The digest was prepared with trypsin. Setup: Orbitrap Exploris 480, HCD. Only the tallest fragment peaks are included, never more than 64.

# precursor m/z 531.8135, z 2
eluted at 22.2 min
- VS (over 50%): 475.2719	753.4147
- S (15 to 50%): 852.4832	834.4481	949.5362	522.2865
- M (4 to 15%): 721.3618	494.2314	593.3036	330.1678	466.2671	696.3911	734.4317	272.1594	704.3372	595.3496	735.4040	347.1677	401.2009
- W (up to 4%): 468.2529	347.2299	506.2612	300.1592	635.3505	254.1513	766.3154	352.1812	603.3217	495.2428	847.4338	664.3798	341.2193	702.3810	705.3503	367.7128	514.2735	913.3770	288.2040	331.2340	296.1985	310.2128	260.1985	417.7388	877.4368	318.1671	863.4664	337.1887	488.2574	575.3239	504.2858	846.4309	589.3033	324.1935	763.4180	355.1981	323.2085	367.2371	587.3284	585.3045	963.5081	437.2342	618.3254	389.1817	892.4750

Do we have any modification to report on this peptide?
Nope.

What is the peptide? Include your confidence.
LPVGTTFVTK
Confidence in the match: 0.99
Alternative assignments: none found

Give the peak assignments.
int(PVG) = 254.1513; b3 = 310.2128; y3 = 347.2299; int(PVGT) = 355.1981; b4 = 367.2371; y8-H2O^2 = 417.7388; y9-H2O^2 = 466.2671; y9^2 = 475.2719; y5 = 595.3496; y6 = 696.3911; y7-H2O = 735.4040; y7 = 753.4147; y8 = 852.4832; y9 = 949.5362

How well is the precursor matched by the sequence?
theoretical_mz=531.8133; error=+0.3 ppm.

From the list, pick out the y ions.
y3, y5, y6, y7, y8 and y9.